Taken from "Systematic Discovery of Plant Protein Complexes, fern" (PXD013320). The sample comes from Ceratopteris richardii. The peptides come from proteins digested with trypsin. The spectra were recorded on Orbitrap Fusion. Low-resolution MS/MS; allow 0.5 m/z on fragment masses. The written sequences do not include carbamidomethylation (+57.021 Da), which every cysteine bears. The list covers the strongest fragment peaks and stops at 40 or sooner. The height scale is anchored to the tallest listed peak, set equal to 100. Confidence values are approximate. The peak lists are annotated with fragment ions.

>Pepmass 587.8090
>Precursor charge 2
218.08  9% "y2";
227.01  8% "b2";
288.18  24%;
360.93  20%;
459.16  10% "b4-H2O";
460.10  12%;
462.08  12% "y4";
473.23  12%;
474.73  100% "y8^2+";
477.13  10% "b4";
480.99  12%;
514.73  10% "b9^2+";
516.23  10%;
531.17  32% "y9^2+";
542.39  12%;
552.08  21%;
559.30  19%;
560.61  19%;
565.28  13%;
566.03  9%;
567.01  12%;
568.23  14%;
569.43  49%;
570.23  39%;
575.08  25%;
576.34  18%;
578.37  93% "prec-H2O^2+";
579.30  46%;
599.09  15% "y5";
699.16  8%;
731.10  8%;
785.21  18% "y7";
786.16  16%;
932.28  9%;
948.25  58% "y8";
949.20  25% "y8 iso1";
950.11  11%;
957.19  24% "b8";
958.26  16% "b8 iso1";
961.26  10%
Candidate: ILYSVHDEAK - secure
Mods: none
Theoretical neutral mass: 1173.6030 Da
Mass error: +0.4 ppm
Taxon: Ceratopteris richardii
Measured neutral mass: 1173.603 Da
Order not shown by the fragments: D7-E8